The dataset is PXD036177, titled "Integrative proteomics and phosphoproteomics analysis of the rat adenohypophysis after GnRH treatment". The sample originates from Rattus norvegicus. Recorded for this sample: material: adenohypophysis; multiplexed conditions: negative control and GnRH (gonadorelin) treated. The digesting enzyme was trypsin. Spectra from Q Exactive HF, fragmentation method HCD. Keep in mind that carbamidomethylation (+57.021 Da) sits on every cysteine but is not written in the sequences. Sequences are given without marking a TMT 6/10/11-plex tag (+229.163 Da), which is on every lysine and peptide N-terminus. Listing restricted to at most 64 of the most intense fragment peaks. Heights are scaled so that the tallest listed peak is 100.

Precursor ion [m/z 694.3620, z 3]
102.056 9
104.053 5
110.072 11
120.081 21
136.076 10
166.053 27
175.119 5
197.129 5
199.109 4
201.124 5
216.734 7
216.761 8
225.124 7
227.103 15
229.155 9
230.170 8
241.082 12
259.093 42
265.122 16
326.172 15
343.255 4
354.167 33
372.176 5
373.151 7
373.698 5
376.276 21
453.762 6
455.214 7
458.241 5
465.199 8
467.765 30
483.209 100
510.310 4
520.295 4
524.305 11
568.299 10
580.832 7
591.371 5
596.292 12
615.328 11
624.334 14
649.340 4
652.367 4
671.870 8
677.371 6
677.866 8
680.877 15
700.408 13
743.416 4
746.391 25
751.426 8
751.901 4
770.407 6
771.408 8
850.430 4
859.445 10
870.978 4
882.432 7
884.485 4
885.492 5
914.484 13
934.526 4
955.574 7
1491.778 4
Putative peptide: RGNDDLLFSIMPEVVM(+15.99) (90%)
PTMs: oxidation on M16; Formula: C88[13C]4H150N21[15N]O28S2; Monoisotopic mass: 2080.0536 Da; Intensity explained: 27%; Bonds covered: 6 of 15; From protein: Serine protease HTRA3 (Htra3, D3ZA76); Residues: 444-459; Neutral mass: 2080.064 Da
Peaks accounted for:
| m/z | ion |
|---|---|
| 166.053 | y1 |
| 265.122 | y2 |
| 624.334 | b9++ |
| 680.877 | b10++ |
| 1491.778 | b11 |
| 746.391 | b11++ |
| 859.445 | b13++ |
| 201.124 | y2-CH4SO |
| 615.328 | b9-H2O++ |
| 671.870 | b10-H2O++ |
| 326.172 | PEV internal |
| 102.056 | immonium E |
| 104.053 | immonium M |
| 120.081 | immonium F |
| 230.170 | tag ion |
Likely also present: LGIDDLVHFDFM(+15.99)DPPAPETLMR, charge 4, m/z 694.35; its peaks: y1 175.119, y4 520.295, y5 649.340, b5 743.416, y8 914.484, b7 955.574